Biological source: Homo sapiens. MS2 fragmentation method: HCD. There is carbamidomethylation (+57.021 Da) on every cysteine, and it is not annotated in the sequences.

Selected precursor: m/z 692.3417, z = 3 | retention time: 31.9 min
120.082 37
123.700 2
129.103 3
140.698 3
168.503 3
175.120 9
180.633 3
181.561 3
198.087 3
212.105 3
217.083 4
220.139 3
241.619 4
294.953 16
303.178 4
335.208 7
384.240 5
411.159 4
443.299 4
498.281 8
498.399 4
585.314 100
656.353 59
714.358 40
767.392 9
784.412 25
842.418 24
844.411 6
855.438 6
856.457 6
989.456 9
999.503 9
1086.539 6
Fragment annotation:
175.12  y(1)
303.18  y(2)
585.31  y(5)
656.35  y(6)
784.41  y(7)
999.50  y(10)
1086.54  y(11)
384.24  b(3)
498.28  b(4)
714.36  b(6)
842.42  b(7)
767.39  y(7)-17
212.11  internal-PN
217.08  internal-TD
120.08  imm(F)
Candidates, best first:
1) RNLNTDQFSSGAQAPNAQR, 99%
Modified residues: none | Calculated mass: 2073.9940 Da | Precursor mass error: +4.5 ppm | Bonds covered: 11 of 18 | Organism: Homo sapiens | Neutral mass: 2074.003 Da